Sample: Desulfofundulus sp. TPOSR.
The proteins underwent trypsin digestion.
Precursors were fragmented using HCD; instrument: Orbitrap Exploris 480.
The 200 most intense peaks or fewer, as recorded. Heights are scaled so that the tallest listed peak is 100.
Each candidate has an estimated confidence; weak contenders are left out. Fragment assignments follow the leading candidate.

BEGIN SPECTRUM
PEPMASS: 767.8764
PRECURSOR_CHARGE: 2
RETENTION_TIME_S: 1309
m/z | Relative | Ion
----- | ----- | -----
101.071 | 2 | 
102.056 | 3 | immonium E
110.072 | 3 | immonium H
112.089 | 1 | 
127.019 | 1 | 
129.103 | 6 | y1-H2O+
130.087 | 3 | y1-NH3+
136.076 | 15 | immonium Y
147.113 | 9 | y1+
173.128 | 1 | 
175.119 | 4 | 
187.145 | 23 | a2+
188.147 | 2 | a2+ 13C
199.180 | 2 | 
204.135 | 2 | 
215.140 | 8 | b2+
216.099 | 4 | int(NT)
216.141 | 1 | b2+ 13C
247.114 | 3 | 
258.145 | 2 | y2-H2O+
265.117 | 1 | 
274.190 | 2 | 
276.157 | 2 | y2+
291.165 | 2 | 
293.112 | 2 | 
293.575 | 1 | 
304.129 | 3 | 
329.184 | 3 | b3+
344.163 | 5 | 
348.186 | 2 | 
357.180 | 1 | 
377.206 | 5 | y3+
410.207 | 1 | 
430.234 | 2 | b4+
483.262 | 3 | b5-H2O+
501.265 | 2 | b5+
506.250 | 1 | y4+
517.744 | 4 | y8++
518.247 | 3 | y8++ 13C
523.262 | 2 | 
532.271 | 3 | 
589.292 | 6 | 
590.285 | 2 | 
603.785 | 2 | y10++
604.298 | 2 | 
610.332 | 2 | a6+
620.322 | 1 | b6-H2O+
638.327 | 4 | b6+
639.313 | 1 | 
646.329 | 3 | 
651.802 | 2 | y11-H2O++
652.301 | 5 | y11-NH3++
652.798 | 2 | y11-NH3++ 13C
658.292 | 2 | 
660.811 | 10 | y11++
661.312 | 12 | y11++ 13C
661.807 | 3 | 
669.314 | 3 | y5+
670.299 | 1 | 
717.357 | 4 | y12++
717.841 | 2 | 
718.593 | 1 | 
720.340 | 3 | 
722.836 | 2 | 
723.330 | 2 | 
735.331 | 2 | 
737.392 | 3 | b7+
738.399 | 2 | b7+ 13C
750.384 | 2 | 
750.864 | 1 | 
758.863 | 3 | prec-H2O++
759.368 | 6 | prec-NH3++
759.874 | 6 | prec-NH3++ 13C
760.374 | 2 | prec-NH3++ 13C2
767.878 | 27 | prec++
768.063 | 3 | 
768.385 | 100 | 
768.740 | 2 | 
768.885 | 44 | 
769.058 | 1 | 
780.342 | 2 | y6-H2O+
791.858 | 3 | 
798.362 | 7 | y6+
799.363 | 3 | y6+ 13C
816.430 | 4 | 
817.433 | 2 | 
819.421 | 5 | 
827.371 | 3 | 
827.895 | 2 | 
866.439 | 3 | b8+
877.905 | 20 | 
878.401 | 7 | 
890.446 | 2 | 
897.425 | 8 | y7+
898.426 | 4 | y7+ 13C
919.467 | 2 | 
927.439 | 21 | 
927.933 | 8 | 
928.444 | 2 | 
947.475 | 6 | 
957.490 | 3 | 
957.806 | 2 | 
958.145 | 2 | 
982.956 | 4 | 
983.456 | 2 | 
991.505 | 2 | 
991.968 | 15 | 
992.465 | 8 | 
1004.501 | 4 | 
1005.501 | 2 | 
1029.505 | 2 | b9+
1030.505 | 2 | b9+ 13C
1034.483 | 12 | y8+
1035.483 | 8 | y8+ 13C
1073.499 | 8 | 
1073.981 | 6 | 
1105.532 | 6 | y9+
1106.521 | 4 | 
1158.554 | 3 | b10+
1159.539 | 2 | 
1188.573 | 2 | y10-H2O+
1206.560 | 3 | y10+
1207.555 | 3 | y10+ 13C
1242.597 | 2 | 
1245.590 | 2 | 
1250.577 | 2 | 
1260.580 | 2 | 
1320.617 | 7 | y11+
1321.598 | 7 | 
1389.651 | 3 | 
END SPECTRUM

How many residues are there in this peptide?
It contains 13 residues.

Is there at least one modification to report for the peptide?
No reportable modification.

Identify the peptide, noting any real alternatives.
TINTAHVEYETEK
Estimated confidence: 99%

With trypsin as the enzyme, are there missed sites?
There are none.

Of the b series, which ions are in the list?
b2, b3, b4, b5, b6, b7, b8, b9 and b10.